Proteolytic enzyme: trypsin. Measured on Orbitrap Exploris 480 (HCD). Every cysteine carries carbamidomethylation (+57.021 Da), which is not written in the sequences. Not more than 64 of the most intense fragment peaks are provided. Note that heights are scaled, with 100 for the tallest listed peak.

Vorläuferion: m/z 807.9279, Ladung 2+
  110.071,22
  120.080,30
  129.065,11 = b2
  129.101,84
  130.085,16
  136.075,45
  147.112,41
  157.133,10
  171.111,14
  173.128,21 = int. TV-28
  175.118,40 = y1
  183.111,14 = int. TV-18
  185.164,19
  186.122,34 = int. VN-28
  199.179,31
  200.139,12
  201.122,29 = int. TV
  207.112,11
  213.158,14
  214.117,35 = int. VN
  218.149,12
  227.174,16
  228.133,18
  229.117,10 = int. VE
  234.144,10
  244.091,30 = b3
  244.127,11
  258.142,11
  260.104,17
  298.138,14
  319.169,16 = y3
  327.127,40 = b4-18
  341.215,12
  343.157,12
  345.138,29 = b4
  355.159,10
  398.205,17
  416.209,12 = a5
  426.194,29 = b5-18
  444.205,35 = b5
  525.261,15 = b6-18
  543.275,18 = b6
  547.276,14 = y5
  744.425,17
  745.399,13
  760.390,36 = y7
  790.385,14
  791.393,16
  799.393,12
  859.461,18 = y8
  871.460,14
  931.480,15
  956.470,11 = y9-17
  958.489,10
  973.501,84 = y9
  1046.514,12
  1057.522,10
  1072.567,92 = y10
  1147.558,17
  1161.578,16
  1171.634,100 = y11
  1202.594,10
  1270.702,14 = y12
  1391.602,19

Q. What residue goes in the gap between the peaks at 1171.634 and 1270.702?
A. A gap of 99.068 fits valine (V), residue mass 99.068.

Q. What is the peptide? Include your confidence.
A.
- AGDTVVVNVNVVEGSR	99%

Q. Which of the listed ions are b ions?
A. b2, b3, b4, b5 and b6.